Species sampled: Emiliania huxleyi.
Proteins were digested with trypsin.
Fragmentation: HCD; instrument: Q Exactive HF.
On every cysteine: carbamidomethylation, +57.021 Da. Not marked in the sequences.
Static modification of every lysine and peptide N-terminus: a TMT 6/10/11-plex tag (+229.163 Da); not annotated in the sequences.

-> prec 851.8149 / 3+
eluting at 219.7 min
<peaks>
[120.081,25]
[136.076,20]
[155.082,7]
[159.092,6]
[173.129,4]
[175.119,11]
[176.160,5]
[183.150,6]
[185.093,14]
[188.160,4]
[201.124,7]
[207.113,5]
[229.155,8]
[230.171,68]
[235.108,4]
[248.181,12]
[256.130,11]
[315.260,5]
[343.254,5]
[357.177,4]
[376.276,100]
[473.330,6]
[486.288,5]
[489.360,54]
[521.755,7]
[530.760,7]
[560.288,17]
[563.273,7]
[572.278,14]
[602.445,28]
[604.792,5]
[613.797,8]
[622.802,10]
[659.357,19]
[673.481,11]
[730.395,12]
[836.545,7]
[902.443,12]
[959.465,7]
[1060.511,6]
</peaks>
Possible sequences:
- TNDVAGDGTTTATVLAYAIIK | 0.99
Formula: C107[13C]8H191N25[15N]2O37; Theoretical neutral mass: 2552.4103 Da; Cleavages seen: 11 of 20; Species: Emiliania huxleyi; Measured neutral mass: 2552.423 Da
What each peak is: 376.276 [y1], 489.360 [y2], 602.445 [y3], 673.481 [y4], 836.545 [y5], 560.288 [b3], 659.357 [b4], 730.395 [b5], 902.443 [b7], 959.465 [b8], 1060.511 [b9], 173.129 [internal TV-CO], 201.124 [internal TV], 207.113 [internal AY-CO], 235.108 [internal AY], 136.076 [Imm-Y], 230.171 [cleaved tag]